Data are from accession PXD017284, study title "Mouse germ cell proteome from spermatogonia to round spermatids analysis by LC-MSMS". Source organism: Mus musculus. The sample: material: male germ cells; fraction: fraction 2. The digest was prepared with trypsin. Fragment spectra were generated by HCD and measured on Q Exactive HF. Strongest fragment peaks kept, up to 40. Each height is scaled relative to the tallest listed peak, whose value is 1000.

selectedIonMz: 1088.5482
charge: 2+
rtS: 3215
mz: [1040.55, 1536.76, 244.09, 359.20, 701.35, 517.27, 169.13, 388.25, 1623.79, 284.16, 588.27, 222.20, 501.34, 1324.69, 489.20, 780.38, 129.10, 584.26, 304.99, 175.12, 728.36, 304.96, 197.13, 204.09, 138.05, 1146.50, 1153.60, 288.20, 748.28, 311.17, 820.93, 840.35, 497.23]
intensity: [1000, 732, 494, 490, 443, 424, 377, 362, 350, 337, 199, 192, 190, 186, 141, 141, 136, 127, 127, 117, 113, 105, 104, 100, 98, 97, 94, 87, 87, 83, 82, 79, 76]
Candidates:
1. ENLPVSPDGNLPQQAVSAPSR (confidence 0.90)
Chemical formula: C92H150N28O33 | Theoretical neutral mass: 2175.0920 Da | Share of listed intensity explained: 60% | Bonds covered: 8 of 20 | Precursor neutral mass: 2175.082 Da | Residues whose order the peaks leave open: E1-N2, L3-V5, P7-D8, G9-L11, P12-V16, S17-A18, P19-S20
Peak assignments:
* 169.13 = internal-PV-CO
* 175.12 = y1
* 197.13 = internal-PV
* 244.09 = b2
* 284.16 = internal-PVS
* 359.20 = y3
* 497.23 = internal-PDGNL
* 517.27 = y5
* 1040.55 = y10
* 1324.69 = y13
* 1536.76 = y15
* 1623.79 = y16